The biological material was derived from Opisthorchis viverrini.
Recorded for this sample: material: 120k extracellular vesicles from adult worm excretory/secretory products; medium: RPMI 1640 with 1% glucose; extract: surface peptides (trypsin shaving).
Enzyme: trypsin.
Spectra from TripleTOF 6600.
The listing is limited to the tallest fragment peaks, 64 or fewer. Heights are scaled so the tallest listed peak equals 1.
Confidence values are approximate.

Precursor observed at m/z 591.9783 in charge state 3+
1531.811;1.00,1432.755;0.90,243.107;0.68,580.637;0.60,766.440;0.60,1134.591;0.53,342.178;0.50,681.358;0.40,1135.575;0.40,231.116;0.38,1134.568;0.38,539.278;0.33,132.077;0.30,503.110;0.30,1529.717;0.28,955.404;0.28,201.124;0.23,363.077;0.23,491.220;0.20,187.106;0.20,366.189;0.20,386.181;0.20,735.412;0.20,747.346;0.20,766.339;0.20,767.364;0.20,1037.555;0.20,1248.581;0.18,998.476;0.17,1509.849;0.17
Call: NQVAINPSNTVFDAKR - very likely
Calculated monoisotopic mass: 1772.9169 Da
Precursor error: -2.2 ppm
Intensity explained: 44%
Protein match: Chaperone protein DnaK (T265_06061, A0A074ZLZ6)
Order not fixed by the main ion series: N1-Q2, I5-N6, S8-T10, V11-R16
Matched peaks:
1531.811;1.00 y14,1432.755;0.90 y13,243.107;0.68 b2,580.637;0.60 unknown,766.440;0.60 unknown,1134.591;0.53 y10,342.178;0.50 b3,681.358;0.40 y12++,1135.575;0.40 unknown,231.116;0.38 unknown,1134.568;0.38 unknown,539.278;0.33 unknown,132.077;0.30 unknown,503.110;0.30 unknown,1529.717;0.28 unknown,955.404;0.28 unknown,201.124;0.23 internal-TV,363.077;0.23 unknown,491.220;0.20 unknown,187.106;0.20 unknown,366.189;0.20 unknown,386.181;0.20 unknown,735.412;0.20 y6,747.346;0.20 unknown,766.339;0.20 unknown,767.364;0.20 unknown,1037.555;0.20 y9,1248.581;0.18 unknown,998.476;0.17 unknown,1509.849;0.17 unknown